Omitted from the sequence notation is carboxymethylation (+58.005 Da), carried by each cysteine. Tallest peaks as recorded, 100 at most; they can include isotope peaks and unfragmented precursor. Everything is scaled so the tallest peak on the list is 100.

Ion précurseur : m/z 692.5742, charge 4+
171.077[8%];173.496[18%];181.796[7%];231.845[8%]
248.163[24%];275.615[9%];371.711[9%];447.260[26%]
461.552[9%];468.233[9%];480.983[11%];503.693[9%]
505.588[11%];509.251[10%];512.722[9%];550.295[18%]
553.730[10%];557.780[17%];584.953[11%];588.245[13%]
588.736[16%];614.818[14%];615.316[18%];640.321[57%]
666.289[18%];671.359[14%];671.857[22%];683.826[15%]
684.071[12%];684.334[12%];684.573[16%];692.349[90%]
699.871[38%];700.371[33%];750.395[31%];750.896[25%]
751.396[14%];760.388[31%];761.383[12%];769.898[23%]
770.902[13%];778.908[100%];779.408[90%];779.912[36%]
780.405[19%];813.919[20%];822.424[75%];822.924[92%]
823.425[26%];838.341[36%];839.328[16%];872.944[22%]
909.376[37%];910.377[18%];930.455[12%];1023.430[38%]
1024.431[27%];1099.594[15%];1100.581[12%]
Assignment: GDLNHEGDANTSGTGLEGGPKPTDAQTK
Probability: 99%
Competing matches: none close
PTMs: none | Molecular formula: C112H179N35O47 | Monoisotopic mass: 2766.2693 Da | Precursor error: -0.6 ppm | Explained intensity: 68% | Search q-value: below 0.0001 | Protein match: Tether containing UBX domain for GLUT4 (Aspscr1, Q8VBT9) | Location: 219-246 | Measured neutral mass: 2766.268 Da | Residues whose order the peaks leave open: G1-E6, G7-D8, G18-K21, P22-D24, A25-Q26, T27-K28
Fragment annotation: 248.163 -> y2, 447.260 -> y4, 550.295 -> y11^2, 553.730 -> b11-H2O^2, 614.818 -> y12^2, 615.316 -> y12^2 isotope, 666.289 -> b6, 671.359 -> y13^2, 671.857 -> y13^2 isotope, 699.871 -> y14^2, 700.371 -> y14^2 isotope, 750.395 -> y15^2, 750.896 -> y15^2 isotope, 751.396 -> y15^2 2nd isotope, 760.388 -> y7, 769.898 -> y16-H2O^2, 778.908 -> y16^2, 779.408 -> y16^2 isotope, 779.912 -> y16^2 2nd isotope, 813.919 -> y17-NH3^2, 822.424 -> y17^2, 822.924 -> y17^2 isotope, 823.425 -> y17^2 2nd isotope, 838.341 -> b8, 872.944 -> y18^2, 909.376 -> b9, 910.377 -> b9 isotope, 1023.430 -> b10, 1024.431 -> b10 isotope, 1099.594 -> y11

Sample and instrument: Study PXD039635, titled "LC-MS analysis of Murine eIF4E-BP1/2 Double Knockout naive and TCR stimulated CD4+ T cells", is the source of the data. Origin (species): Mus musculus. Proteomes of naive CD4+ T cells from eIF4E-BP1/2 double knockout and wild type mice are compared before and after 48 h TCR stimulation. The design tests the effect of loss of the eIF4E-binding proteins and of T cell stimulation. Digestion was done with trypsin. Acquisition was done on Orbitrap Fusion.